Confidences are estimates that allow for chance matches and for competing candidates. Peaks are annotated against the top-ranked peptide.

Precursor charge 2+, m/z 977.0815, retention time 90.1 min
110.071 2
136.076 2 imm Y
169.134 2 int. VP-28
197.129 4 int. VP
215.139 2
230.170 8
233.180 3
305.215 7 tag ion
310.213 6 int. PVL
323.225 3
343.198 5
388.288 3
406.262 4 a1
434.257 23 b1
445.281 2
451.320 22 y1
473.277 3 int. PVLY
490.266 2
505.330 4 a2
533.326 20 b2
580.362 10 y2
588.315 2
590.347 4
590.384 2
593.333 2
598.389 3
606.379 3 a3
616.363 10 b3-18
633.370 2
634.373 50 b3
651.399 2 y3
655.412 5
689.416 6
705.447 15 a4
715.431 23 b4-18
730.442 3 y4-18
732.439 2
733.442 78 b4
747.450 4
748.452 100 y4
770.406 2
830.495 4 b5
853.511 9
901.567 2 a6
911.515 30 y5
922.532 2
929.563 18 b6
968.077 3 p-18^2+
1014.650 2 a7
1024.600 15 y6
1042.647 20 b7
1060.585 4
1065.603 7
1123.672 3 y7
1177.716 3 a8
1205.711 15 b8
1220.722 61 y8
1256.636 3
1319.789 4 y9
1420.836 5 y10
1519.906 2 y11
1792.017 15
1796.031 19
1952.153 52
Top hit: [TMTpro]-EVTVPVLYPAEK[TMTpro] [confident]
Mods: a TMTpro tag on the N-terminus and a TMTpro tag on K12
Chemical formula: C79[13C]14H151N15[15N]4O25
Bond coverage: 11 of 11
Species: Rattus norvegicus
Neutral mass: 1952.148 Da
Order not fixed by the main ion series: none

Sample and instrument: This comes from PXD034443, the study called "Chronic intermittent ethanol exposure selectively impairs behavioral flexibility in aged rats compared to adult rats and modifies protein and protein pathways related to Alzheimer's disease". The sample derives from Rattus norvegicus. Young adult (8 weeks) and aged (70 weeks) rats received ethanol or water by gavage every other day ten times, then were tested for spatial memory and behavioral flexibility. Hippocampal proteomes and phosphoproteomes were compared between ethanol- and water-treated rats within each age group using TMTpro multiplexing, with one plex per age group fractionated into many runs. The sample: material: hippocampus; time: young adult (8 weeks old at start); tmt mix: ethanol gavage and water gavage rats; fraction: 6. Peptides were produced with trypsin as the protease. The mass spectrometer was Q Exactive HF.